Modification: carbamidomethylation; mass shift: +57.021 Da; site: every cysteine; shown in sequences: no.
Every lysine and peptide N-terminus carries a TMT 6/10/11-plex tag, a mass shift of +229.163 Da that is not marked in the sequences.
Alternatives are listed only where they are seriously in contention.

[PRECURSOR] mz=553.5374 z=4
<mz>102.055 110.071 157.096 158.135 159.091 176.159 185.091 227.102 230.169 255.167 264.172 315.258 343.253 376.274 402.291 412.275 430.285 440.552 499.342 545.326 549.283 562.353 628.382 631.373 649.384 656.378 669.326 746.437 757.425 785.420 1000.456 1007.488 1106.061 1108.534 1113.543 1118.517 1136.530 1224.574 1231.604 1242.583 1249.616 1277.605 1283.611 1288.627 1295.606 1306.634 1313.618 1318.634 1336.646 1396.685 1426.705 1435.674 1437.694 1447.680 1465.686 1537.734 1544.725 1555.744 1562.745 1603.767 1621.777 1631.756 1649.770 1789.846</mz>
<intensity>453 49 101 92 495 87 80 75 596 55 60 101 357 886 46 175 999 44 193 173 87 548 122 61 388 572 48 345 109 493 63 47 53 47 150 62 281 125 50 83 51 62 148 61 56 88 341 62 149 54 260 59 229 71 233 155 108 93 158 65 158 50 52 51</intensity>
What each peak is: imm(E) at 102.055 | int SP-CO at 157.096 | imm(W) at 159.091 | int SP at 185.091 | int PE at 227.102 | whole tag at 230.169 | a1 at 315.258 | b1 at 343.253 | y1 at 376.274 | a2 at 402.291 | b2-H2O at 412.275 | b2 at 430.285 | a3 at 499.342 | y2-NH3 at 545.326 | precursor-NH3++++ at 549.283 | y2 at 562.353 | a4 at 628.382 | y3-H2O at 631.373 | y3 at 649.384 | b4 at 656.378 | y4 at 746.437 | a5 at 757.425 | b5 at 785.420 | precursor++ at 1106.061 | a8 at 1108.534 | b8-H2O at 1118.517 | b8 at 1136.530 | y8-H2O at 1224.574 | b9-H2O at 1231.604 | y8 at 1242.583 | b9 at 1249.616 | y9-H2O at 1295.606 | y9 at 1313.618 | b10-H2O at 1318.634 | b10 at 1336.646 | y10 at 1426.705 | a11 at 1437.694 | b11-H2O at 1447.680 | b11 at 1465.686 | y11-H2O at 1537.734 | b12-H2O at 1544.725 | y11 at 1555.744 | b12 at 1562.745 | a13 at 1621.777 | b13-H2O at 1631.756 | b13 at 1649.770
Sequence: ISPEELAELSEPSWK with a calcium ion in place of two protons (+37.947 Da); the site is not settled, 90%
Source protein: Calponin-homology (CH) domain-containing protein (NEMVEDRAFT_v1g211305, A7SF38); Position in protein: 2610-2624; Organism: Nematostella vectensis

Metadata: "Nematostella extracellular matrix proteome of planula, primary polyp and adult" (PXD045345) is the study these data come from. Derived from Nematostella vectensis. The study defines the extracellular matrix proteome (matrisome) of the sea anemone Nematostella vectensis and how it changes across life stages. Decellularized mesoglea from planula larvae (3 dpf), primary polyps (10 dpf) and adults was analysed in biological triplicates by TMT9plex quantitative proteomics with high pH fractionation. The enzyme used for digestion was trypsin. Instrument = Q Exactive.